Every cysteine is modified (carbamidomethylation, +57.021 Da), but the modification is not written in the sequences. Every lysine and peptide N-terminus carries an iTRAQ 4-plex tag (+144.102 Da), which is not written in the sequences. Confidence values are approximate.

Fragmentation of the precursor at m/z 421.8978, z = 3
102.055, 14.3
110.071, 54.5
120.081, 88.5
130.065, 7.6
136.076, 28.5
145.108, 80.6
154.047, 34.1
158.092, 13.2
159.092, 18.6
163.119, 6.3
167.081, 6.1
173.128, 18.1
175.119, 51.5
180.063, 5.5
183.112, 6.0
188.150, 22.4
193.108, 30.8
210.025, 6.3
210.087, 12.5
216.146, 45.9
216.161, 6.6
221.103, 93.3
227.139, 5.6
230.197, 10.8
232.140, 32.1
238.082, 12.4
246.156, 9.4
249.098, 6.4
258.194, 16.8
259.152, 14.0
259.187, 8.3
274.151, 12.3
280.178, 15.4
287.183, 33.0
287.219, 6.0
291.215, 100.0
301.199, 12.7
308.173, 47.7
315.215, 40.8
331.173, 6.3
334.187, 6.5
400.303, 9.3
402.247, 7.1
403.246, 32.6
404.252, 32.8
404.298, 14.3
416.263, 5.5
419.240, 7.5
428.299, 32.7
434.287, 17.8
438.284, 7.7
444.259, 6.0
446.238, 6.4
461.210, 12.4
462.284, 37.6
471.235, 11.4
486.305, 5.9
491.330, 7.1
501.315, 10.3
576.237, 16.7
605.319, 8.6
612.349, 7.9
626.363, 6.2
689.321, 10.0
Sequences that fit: {"AVFILDNDGR": "99%"}
Chemical formula: C53[13C]3H90N15[15N]O17
Precursor mass error: -2.0 ppm
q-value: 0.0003
Observed mass: 1262.672 Da
Residues whose order the peaks leave open: N7-D8
Fragment annotation:
120.08	Imm-F
145.11	cleaved tag
158.09	y1-NH3
175.12	y1
188.15	a1
216.15	b1
232.14	y2
287.22	a2
315.22	b2
434.29	a3
461.21	y4
462.28	b3
576.24	y5
689.32	y6

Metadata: The sample under study is from Mus musculus. Sample conditions: material: sperm; itraq mix: Cmtm4 knockout and wild type. Digest: trypsin. Which instrument? Q Exactive.